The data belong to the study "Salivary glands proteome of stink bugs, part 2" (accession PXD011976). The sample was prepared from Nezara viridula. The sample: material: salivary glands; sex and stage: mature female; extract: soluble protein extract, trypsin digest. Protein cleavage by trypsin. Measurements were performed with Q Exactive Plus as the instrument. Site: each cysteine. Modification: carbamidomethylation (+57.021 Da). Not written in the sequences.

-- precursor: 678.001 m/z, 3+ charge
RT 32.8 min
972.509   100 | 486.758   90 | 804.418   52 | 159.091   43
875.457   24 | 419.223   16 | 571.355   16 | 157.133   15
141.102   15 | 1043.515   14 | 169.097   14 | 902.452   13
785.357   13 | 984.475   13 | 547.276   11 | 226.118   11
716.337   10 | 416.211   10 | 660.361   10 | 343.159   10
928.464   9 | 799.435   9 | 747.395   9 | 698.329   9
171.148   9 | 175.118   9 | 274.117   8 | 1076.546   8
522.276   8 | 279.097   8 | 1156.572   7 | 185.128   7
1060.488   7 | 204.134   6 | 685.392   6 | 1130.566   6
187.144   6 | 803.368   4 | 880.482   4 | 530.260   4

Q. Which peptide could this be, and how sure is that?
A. AIGCNTVSWAPAGSLQSQGK, probability 99%

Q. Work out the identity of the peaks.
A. int. AP-CO = 141.102, a2 = 157.133, immonium W = 159.091, int. AP = 169.097, b2 = 185.128, y2 = 204.134, int. PAG = 226.118, int. SW = 274.117, int. SLQS = 416.211, y4 = 419.223, y10++ = 486.758, y11++ = 522.276, y5-NH3 = 530.260, y5 = 547.276, y6 = 660.361, b7-H2O = 698.329, b7 = 716.337, y7 = 747.395, b8-H2O = 785.357, b8 = 803.368, y8 = 804.418, y9 = 875.457, y10 = 972.509, b10 = 1060.488

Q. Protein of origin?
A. Protein SEC13 homolog (NEZAVI_LOCUS11770, A0A9P0MUM3), residues 151 to 170.

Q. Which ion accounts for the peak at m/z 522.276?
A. m/z 522.276 is identified as y11++, representing the last 11 residues (APAGSLQSQGK), charge 2+.

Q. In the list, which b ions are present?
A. b2, b7, b8 and b10.